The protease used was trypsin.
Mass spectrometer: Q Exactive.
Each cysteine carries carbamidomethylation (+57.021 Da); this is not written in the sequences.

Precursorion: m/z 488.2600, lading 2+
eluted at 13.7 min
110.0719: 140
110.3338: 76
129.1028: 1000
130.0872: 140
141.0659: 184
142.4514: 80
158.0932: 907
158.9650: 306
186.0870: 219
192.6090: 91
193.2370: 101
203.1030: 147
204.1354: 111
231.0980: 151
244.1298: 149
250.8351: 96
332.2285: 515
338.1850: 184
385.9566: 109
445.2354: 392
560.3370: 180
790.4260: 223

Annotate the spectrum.
y2: 204.1354
y3: 332.2285
y5: 560.3370
y7: 790.4260
b2: 186.0870
y1-H2O: 129.1028
y1-NH3: 130.0872
a2: 158.0932
TE-CO internal: 203.1030
TE internal: 231.0980
DK internal: 244.1298

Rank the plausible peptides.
{"NATELDKGK": 0.99}

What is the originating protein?
Uncharacterized protein (HMPREF9195_00341, A0AA87NRL5, Treponema medium), residues 58 to 66.

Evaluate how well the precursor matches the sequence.
theoretical_mz=488.2589; error=+2.2 ppm.